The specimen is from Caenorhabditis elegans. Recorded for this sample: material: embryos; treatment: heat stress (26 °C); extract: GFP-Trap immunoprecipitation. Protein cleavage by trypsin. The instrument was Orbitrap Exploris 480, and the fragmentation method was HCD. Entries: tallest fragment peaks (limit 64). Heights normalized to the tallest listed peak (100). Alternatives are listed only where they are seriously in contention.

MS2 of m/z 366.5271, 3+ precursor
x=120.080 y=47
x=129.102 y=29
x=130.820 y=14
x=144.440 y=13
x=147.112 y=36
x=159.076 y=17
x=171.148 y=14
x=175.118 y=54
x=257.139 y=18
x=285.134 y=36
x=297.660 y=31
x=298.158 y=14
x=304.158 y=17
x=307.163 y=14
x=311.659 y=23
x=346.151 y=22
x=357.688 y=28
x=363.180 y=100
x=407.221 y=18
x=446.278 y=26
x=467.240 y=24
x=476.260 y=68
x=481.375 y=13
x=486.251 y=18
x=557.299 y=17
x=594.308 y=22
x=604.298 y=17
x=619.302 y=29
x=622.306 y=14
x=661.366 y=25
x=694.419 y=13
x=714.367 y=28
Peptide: HFVTHIGMR (99%)
Theoretical neutral mass: 1096.5600 Da; Precursor mass error: -0.5 ppm; Backbone bonds with an ion: 6 of 8; Protein's organism: Caenorhabditis elegans; Residues the ladder does not order: H1-F2, G7-M8
Interpreted peaks:
mz,ion
363.180,y3
476.260,y4
175.118,y1
120.080,imm. F
285.134,b2
357.688,y6 2+
714.367,y6
467.240,b4-H2O
311.659,b5 2+
346.151,y3-NH3
594.308,a5
257.139,a2
407.221,y7 2+
604.298,b5-H2O
622.306,b5
307.163,y5 2+